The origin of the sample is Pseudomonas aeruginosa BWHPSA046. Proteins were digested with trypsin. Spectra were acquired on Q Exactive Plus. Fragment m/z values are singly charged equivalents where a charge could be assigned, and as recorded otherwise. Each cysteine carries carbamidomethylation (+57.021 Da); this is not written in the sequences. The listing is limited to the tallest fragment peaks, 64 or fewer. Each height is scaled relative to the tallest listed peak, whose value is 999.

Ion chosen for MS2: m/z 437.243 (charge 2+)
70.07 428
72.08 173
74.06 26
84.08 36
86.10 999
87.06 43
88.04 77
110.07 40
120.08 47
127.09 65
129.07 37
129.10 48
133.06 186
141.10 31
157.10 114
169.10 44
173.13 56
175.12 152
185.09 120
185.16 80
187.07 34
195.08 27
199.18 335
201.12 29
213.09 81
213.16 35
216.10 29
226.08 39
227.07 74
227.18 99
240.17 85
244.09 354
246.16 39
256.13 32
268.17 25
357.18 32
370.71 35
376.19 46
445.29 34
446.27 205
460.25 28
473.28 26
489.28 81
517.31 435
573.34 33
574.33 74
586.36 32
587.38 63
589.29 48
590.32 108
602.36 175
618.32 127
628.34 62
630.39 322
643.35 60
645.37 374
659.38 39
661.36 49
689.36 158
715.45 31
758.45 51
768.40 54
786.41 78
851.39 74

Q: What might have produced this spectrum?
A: DQIAGITR (0.99)

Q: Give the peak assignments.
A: {"imm. T": 74.06, "imm. L/I": 86.10, "a1": 88.04, "y1": 175.12, "a2": 216.10, "b2-H2O": 226.08, "b2-NH3": 227.07, "b2": 244.09, "b3": 357.18, "y4": 446.27, "y5": 517.31, "y6": 630.39, "y7": 758.45}

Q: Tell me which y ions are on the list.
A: y1, y4, y5, y6 and y7.

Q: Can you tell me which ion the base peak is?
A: m/z 86.10 = imm. L/I; the immonium ion of leucine or isoleucine.

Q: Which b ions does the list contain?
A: b2 and b3.